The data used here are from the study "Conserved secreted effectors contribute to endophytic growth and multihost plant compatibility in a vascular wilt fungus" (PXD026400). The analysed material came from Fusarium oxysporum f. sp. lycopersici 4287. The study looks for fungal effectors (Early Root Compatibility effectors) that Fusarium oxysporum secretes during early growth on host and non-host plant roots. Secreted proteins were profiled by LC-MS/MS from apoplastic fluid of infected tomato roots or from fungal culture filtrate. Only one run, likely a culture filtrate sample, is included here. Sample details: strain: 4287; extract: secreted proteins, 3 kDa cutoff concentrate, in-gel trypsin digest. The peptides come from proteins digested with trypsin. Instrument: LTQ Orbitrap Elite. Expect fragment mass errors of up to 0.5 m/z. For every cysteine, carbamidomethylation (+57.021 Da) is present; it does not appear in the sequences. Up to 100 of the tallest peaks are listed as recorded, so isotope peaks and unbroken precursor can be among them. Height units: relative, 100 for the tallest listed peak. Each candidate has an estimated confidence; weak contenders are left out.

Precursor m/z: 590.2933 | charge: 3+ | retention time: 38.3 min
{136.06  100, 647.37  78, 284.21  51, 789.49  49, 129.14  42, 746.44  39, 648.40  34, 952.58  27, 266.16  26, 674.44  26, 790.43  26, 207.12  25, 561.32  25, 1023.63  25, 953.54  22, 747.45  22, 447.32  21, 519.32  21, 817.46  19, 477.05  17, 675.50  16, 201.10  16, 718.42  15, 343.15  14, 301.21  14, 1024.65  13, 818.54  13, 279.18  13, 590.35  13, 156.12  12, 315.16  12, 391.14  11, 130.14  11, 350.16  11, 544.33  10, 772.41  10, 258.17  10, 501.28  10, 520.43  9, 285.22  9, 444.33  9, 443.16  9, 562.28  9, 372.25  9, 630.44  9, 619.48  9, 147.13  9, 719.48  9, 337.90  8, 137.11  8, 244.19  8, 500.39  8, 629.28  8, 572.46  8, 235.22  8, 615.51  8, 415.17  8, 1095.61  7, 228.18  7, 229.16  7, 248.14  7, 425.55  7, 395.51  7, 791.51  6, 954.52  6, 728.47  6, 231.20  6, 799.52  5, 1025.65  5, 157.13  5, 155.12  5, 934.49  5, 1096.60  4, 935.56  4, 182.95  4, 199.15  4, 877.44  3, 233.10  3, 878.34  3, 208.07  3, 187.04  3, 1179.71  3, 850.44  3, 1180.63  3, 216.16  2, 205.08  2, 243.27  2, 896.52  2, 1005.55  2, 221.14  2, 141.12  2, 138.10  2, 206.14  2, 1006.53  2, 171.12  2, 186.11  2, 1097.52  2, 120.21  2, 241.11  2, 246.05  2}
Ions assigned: 120.21 imm(F), 129.14 y1-H2O, 136.06 imm(Y), 147.13 y1, 248.14 a2, 258.17 b2-H2O, 266.16 y2-H2O, 284.21 y2, 315.16 b3-H2O or b7-H2O++, 337.90 y5++, 372.25 b4-H2O, 447.32 y3, 477.05 y7++, 501.28 b5-H2O, 519.32 b5, 520.43 b5 M+1, 544.33 y4-NH3, 561.32 y4, 562.28 y4 M+1, 629.28 b7-H2O, 630.44 b7-NH3, 647.37 b7, 648.40 b7 M+1, 674.44 y5, 728.47 b8-H2O, 746.44 b8, 772.41 y6-NH3, 789.49 y6, 790.43 y6 M+1, 817.46 b9, 934.49 y7-H2O, 952.58 y7, 1005.55 y8-H2O, 1023.63 y8, 1024.65 y8 M+1, 1095.61 b11, 1096.60 b11 M+1, 1179.71 y10, 1180.63 y10 M+1
Assignment: KFGGEAGVAYDINYHK 99%
Modified residues: none
Elemental formula: C81H117N21O24
Error: +0.0 ppm
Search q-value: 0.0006
From protein: Peptide hydrolase (FOXG_09102, A0A0J9VAF2)
Species: Fusarium oxysporum
Residues whose order the peaks leave open: K1-E5